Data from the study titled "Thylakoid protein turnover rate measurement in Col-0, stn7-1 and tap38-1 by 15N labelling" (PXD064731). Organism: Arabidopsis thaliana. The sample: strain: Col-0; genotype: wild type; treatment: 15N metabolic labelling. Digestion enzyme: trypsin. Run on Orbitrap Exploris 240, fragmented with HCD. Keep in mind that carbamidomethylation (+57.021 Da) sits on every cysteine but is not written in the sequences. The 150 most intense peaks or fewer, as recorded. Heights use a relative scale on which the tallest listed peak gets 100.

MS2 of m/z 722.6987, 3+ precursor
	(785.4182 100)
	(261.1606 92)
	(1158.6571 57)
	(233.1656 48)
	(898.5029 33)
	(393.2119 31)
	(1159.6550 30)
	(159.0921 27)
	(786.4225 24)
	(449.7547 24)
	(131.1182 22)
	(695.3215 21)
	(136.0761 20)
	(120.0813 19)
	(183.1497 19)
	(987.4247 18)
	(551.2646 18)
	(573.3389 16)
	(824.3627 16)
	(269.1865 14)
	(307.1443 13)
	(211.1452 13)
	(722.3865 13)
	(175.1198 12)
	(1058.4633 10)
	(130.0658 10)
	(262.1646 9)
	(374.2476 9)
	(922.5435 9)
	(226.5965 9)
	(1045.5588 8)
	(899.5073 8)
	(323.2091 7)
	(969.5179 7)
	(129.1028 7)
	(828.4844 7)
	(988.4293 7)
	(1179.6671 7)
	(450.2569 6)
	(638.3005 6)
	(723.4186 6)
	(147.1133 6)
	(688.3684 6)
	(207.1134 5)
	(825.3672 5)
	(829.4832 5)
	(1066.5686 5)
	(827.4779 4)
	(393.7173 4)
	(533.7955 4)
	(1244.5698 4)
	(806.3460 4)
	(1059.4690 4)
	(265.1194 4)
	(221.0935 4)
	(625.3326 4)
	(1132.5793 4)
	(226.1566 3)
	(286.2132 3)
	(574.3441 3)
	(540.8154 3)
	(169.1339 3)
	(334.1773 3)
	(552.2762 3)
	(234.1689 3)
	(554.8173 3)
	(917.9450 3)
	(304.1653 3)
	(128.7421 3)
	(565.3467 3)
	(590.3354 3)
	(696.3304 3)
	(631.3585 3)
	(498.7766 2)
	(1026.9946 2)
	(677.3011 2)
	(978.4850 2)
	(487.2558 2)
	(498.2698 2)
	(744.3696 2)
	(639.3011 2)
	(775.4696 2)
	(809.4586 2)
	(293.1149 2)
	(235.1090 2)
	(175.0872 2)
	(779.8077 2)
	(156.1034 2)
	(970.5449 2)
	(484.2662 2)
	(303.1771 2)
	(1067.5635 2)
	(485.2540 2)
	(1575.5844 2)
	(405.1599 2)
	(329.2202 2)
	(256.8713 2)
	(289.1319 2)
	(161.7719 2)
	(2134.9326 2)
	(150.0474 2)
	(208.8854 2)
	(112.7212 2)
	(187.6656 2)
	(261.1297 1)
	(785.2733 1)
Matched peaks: y1 +K (147.1133), y2 +C (307.1443), y4 +PF (551.2646), y5 +S (638.3005), y6 +G (695.3215), y7 +E (824.3627), y8 +Y (987.4247), y9 +A (1058.4633), y16(2+) (978.4850), y17(2+) +P (1026.9946), b2 +LP (211.1452), b7 (775.4696), b8 +F (922.5435), b9(2+) +W (554.8173), b10 +A (1179.6671), b10(2+) (590.3354), y1-18 (129.1028), y2-18 (289.1319), y6-18 (677.3011), y7-18 (806.3460), a2 (183.1497), int PPK (323.2091), int PFC (405.1599), int PLEF (487.2558), int PLEFWA (744.3696), immonium F (120.0813), immonium Y (136.0761), immonium W (159.0921), y5+i (639.3011), y6+i (696.3304), y7+i (825.3672), y8+i (988.4293), y9+i (1059.4690)
Top candidate: LPPKPLEFWAYEGSPFCK
ID confidence: secure, 99%
Modifications: only the fixed ones
Elemental formula: C105H148N22O26S
Calculated mass: 2165.0656 Da
Precursor error: +4.0 ppm
Intensity explained: 28%
Bonds covered: 12 of 17
Measured neutral mass: 2165.074 Da